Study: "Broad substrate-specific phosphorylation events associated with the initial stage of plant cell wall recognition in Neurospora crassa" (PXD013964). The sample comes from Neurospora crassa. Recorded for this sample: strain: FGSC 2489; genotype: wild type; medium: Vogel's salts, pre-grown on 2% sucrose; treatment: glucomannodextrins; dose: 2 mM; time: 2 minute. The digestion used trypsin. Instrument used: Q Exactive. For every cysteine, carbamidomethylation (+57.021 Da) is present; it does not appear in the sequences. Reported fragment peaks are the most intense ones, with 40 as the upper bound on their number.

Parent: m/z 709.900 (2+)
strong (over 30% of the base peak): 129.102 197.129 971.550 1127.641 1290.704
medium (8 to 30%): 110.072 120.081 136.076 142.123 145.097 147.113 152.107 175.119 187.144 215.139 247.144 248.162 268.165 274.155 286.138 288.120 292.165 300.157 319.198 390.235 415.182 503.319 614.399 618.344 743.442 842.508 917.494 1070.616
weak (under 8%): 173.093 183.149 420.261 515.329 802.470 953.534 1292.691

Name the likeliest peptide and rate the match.
KYGVEVEVLNLR, 0.99

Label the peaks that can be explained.
136.076: imm Y, 175.119: y1, 274.155: b2-H2O, 286.138: int(GVE), 292.165: b2, 515.329: y4, 614.399: y5, 743.442: y6, 842.508: y7, 953.534: y8-H2O, 971.550: y8, 1070.616: y9, 1127.641: y10, 1290.704: y11

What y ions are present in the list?
y1, y4, y5, y6, y7, y8, y9, y10 and y11.

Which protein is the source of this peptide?
Pyruvate dehydrogenase E1 component subunit beta (ace-3, Q1K937), residues 278 to 289.

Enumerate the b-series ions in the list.
b2.

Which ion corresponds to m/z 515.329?
The peak at m/z 515.329 belongs to y4, i.e. the last 4 residues (LNLR), charge 1+.